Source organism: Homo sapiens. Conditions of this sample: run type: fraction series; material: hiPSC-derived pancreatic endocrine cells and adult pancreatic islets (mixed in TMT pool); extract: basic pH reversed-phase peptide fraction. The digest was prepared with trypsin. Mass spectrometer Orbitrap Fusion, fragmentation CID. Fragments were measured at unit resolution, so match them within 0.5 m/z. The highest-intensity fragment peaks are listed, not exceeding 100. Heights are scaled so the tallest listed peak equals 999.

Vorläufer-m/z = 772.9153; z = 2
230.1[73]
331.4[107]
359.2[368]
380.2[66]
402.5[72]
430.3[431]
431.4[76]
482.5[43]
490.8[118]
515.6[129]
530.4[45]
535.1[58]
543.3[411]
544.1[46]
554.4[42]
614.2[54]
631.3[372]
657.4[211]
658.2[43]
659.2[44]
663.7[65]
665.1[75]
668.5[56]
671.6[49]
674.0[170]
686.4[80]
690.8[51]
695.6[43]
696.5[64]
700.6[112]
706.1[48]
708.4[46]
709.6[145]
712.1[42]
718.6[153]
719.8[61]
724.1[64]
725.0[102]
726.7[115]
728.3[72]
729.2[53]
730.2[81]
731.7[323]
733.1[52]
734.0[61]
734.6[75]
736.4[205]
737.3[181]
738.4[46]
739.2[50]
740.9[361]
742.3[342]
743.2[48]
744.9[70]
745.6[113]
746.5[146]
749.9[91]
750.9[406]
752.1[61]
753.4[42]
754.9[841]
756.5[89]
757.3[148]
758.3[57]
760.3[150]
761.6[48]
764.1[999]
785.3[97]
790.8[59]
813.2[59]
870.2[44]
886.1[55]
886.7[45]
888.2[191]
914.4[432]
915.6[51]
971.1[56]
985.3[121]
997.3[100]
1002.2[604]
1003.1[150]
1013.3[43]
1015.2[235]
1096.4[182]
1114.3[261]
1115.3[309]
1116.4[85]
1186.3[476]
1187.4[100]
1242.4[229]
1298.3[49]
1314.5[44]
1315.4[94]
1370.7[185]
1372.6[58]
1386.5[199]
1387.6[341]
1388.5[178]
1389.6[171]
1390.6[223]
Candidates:
  [+229.1629]-EAINQETVQQR: 99%
Modified residues: a TMT 6/10/11-plex tag on the N-terminus; Formula: C61[13C]4H110N19[15N]O23; Theoretical neutral mass: 1543.8157 Da; Error: +0.2 ppm; Share of listed intensity explained: 47%; Backbone bonds with an ion: 10 of 10; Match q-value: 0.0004; Neutral mass: 1543.816 Da; Residues whose order the peaks leave open: none
Peak annotations: y5 = 631.3 | y6 = 760.3 | y7 = 888.2 | y8 = 1002.2 | y9 = 1115.3 | y10 = 1186.3 | b1 = 359.2 | b2 = 430.3 | b3 = 543.3 | b4 = 657.4 | b5 = 785.3 | b6 = 914.4 | b7 = 1015.2 | b8 = 1114.3 | b9 = 1242.4 | b10 = 1370.7 | y5-NH3 = 614.2 | y8-NH3 = 985.3 | b7-H2O = 997.3 | b8-H2O = 1096.4 | a5 = 757.3 | p-H2O²⁺ = 764.1 | b2 M+1 = 431.4 | b3 M+1 = 544.1 | b4 M+1 = 658.2 | y8 M+1 = 1003.1 | y9 M+1 = 1116.4 | y10 M+1 = 1187.4